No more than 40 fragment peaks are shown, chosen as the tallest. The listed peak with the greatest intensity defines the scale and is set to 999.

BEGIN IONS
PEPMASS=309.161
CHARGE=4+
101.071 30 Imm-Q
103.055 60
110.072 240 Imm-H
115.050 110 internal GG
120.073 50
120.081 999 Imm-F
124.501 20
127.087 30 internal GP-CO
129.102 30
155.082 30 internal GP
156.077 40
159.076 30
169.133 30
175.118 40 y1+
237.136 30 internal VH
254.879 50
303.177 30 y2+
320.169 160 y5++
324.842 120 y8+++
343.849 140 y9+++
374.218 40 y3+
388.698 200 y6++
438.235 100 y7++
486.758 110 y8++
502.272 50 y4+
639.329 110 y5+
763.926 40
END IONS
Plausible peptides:
* FGGPVHHQAQR - very high, 99%
Formula: C54H80N20O14
Calculated mass: 1232.6163 Da
Bond coverage: 9 of 10
From protein: ELAV-like protein 1 (Elavl1, P70372)
Taxon: Mus musculus
Neutral mass: 1232.615 Da
Stretches of unproven order: F1-G2

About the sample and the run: Organism of origin: Mus musculus. Sample conditions: material: brain. The sample was digested using trypsin. The experiment used Q Exactive as its mass spectrometer.